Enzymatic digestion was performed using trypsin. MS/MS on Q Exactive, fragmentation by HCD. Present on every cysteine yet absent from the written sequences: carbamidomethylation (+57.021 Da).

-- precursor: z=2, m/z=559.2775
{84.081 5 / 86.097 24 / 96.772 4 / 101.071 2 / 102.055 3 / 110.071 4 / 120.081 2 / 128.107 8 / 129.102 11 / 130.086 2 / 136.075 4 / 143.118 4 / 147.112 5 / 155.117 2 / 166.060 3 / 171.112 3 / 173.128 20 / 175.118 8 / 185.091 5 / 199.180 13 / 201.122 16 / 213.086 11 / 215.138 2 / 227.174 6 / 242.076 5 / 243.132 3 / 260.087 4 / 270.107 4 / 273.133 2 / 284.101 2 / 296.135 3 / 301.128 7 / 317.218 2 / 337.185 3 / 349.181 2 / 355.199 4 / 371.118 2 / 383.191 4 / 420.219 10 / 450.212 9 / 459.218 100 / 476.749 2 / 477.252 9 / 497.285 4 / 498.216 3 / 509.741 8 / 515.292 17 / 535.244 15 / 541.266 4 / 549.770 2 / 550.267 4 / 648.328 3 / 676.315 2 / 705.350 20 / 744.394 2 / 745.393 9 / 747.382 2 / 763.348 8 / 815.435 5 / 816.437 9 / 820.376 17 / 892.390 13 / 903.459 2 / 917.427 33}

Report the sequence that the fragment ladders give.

Taking the precursor at m/z 559.2775 with its charge of 2+, we get a neutral mass of 1116.540 Da.

y ladder, starting at 19.018 for water plus a proton, read from the C-terminus:
y1 175.118: +156.100 = R
y3 349.181: +174.063 = possibly S + S
y4 420.219: +71.038 = A
y5 535.244: +115.025 = D
y6 648.328: +113.084 = L/I
y7 705.350: +57.022 = G
y8 820.376: +115.026 = D
y9 917.427: +97.051 = P
Gap between the last y ion and the whole peptide (MH+): 200.12 = perhaps L/I + S, or T + V (order unknown)

That gives (200.12 Da)PDGLDA(174.063 Da)R; these steps do not settle the rest. Any L could be I.

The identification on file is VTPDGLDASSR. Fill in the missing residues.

VT weighs 200.116, for the gap of 200.12.
SS weighs 174.064, for the gap of 174.063.
The whole peptide comes to 1116.541 Da, against 1116.540 measured.

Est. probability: 99%
Peak labels: 459.218 y9++ | 917.427 y9 | 86.097 imm L/I | 705.350 y7 | 173.128 a2 | 820.376 y8 | 201.122 b2 | 535.244 y5 | 213.086 PD internal | 420.219 y4 | 450.212 y9-H2O++ | 175.118 y1 | 509.741 y10++ | 185.091 PD-CO internal | 383.191 PDGL internal | 270.107 PDG internal | 143.118 GL-CO internal | 550.267 prec-H2O++ | 648.328 y6 | 171.112 GL internal | 498.216 PDGLD internal | 349.181 y3